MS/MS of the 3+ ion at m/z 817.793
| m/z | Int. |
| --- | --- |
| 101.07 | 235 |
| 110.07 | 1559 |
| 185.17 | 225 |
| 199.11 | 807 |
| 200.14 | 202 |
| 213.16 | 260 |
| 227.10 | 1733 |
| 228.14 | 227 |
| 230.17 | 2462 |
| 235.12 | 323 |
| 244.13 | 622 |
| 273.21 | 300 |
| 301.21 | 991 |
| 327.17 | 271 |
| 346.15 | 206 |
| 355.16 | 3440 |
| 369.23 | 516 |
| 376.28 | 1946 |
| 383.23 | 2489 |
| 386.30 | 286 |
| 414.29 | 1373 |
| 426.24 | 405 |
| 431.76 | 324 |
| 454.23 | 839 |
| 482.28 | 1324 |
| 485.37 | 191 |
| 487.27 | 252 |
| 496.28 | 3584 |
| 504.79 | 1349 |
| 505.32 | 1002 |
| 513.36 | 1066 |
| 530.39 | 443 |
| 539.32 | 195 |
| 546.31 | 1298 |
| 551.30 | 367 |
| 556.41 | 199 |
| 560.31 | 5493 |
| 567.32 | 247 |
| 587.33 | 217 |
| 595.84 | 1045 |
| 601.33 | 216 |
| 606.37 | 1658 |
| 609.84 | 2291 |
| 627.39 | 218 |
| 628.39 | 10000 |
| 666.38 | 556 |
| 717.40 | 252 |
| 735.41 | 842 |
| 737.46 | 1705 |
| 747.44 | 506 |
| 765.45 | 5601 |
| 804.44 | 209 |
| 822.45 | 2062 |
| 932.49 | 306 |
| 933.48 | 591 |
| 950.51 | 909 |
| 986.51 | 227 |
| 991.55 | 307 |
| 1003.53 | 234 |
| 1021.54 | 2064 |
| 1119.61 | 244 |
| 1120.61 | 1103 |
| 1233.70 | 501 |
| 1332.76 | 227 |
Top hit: [TMT6plex]-ALVDHPEQVLVAQSETEK[TMT6plex] 99%
Mods: a TMT 6/10/11-plex tag on the N-terminus and a TMT 6/10/11-plex tag on K18 | Theoretical neutral mass: 2450.3422 Da | Intensity explained: 88% | Cleavages seen: 17 of 17 | Source protein: RNA-binding protein KhpA (khpA, B8FRL5) | Protein positions: 11-28 | Observed mass: 2450.357 Da | Residues the ladder does not order: none
Ions assigned: 101.07 imm Q; 110.07 imm H; 185.17 internal-LV-CO; 199.11 internal-PE-CO; 200.14 internal-QV-CO; 213.16 internal-LV; 227.10 internal-PE; 228.14 internal-QV; 230.17 intact tag; 235.12 internal-HP; 273.21 a1; 301.21 b1; 355.16 internal-PEQ; 376.28 y1; 383.23 b5(2+); 386.30 a2; 414.29 b2; 431.76 b6(2+); 454.23 internal-PEQV; 485.37 a3; 487.27 b7-H2O(2+); 496.28 b7(2+); 505.32 y2; 513.36 b3; 551.30 b8-H2O(2+); 560.31 b8(2+); 567.32 internal-PEQVL; 606.37 y3; 609.84 b9(2+); 628.39 b4; 666.38 b10(2+); 717.40 y4-H2O; 735.41 y4; 737.46 a5; 747.44 b5-H2O; 765.45 b5; 804.44 y5-H2O; 822.45 y5; 932.49 y6-H2O; 933.48 y6-NH3; 950.51 y6; 991.55 b7; 1003.53 y7-H2O; 1021.54 y7; 1119.61 b8; 1120.61 y8; 1233.70 y9; 1332.76 y10

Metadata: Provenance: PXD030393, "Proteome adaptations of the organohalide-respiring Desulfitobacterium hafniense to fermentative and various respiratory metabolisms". organism=Desulfitobacterium hafniense DCB-2. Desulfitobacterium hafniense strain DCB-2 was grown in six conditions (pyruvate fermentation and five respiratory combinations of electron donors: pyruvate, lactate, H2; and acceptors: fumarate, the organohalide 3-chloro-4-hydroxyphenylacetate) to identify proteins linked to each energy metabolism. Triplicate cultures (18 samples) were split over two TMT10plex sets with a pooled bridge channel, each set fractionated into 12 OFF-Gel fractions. The sample: strain: DCB-2; material: cells; extract: OFF-Gel peptide fraction; fraction: 02. Protein digestion was performed with trypsin. Spectra were acquired by HCD fragmentation; the instrument was Orbitrap Fusion Lumos.